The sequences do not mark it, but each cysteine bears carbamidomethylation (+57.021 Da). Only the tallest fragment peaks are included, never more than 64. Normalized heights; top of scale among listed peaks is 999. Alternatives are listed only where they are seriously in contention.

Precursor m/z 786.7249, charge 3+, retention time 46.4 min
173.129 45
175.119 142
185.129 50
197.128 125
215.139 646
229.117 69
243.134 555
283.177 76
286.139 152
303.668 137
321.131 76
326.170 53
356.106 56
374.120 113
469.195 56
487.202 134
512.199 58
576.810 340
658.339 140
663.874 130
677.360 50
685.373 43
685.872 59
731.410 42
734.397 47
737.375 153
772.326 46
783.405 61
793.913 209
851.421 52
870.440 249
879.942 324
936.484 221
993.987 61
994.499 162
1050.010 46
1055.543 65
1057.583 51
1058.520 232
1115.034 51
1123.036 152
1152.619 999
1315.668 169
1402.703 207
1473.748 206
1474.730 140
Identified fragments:
m/z 175.12: y1
m/z 185.13: internal IA
m/z 215.14: a2
m/z 229.12: internal DL
m/z 243.13: b2
m/z 283.18: internal PGK
m/z 286.14: internal DLG
m/z 356.11: internal EED-18
m/z 374.12: internal EED
m/z 469.20: b4-18
m/z 487.20: b4
m/z 576.81: y10(2+)
m/z 658.34: y11(2+)
m/z 737.38: y13(2+)
m/z 772.33: b7
m/z 783.41: y6
m/z 793.91: y14(2+)
m/z 851.42: y15(2+)
m/z 870.44: y7
m/z 879.94: y16(2+)
m/z 936.48: y17(2+)
m/z 993.99: y18(2+)
m/z 1050.01: y19-17(2+)
m/z 1055.54: y9
m/z 1058.52: y19(2+)
m/z 1123.04: y20(2+)
m/z 1152.62: y10
m/z 1315.67: y11
m/z 1402.70: y12
m/z 1473.75: y13
Putative peptide: IEEDLGDIASYPGKSAFYNLR, 0.99
Modifications: none; Formula: C106H160N26O35; Share of listed intensity explained: 82%; Backbone bonds with an ion: 15 of 20; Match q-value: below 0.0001; Precursor neutral mass: 2357.153 Da; Stretches of unproven order: G13-K14, A16-L20

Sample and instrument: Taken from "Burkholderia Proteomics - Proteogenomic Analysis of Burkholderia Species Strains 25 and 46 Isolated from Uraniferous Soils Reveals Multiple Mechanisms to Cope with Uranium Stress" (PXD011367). Sample: Burkholderia sp. H5.7(2011). Conditions of this sample: strain: SRS-46; genome: SAMN08567954; material: cells; treatment: uranyl nitrate; dose: 1000 µM uranium; time: 1 day; medium: 4 M medium with 0.04% yeast extract. Proteins were subjected to digestion with trypsin. Spectra were acquired on Q Exactive.